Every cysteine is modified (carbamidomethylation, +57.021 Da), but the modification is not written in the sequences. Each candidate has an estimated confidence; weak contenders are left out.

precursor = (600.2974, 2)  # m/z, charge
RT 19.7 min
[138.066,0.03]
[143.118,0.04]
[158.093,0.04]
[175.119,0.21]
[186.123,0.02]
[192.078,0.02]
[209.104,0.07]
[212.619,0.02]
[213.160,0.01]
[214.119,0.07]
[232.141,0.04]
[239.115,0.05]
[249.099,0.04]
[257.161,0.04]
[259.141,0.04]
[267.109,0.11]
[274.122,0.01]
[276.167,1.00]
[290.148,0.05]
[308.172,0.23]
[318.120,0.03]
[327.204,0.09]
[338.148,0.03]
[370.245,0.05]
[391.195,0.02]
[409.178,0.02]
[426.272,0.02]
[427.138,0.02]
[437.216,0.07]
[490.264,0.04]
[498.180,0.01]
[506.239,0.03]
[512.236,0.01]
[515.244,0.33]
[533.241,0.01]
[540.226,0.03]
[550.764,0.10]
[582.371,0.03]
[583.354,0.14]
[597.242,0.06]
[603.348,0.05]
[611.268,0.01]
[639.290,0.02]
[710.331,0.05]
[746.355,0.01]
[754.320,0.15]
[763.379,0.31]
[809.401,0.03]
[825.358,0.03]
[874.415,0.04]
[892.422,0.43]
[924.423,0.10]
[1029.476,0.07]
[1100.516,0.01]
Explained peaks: a2 = 143.118 | y1-NH3 = 158.093 | y1 = 175.119 | internal-AH = 209.104 | internal-IV = 213.160 | internal-HE-CO = 239.115 | internal-HE-H2O = 249.099 | y2-NH3 = 259.141 | internal-HE = 267.109 | internal-CI = 274.122 | y2 = 276.167 | b3 = 308.172 | internal-AHE = 338.148 | y3 = 391.195 | internal-HEC = 427.138 | b4 = 437.216 | y4 = 490.264 | internal-AHEC = 498.180 | y8-H2O++ = 506.239 | y8++ = 515.244 | internal-HECI = 540.226 | y9++ = 550.764 | b5 = 597.242 | y5 = 603.348 | b6 = 710.331 | y6-NH3 = 746.355 | y6 = 763.379 | b7 = 809.401 | y7-H2O = 874.415 | y7 = 892.422 | b8 = 924.423 | y8 = 1029.476 | y9 = 1100.516
Likeliest peptide: VAHECIVDTR, confident, 99%
Modifications: only the fixed ones; Calculated mass: 1198.5765 Da; Mass error: +3.2 ppm; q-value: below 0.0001; Source protein: Glycine dehydrogenase (decarboxylating) (gcvP, P62920); Protein positions: 782-791; Protein's organism: Brucella abortus; Observed mass: 1198.580 Da

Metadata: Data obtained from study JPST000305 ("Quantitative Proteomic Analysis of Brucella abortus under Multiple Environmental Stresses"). Sampled organism(s): Brucella abortus. Cells were washed, sonicated in lysis buffer, then proteins were reduced, alkylated and trypsin-digested in solution. Nano-LC C18, 195 min gradient, Q Exactive HF, data-dependent top-15 HCD, label-free quantification with Proteome Discoverer/SEQUEST. Sample details: strain: 104-M; material: cells. The proteins were cleaved with trypsin.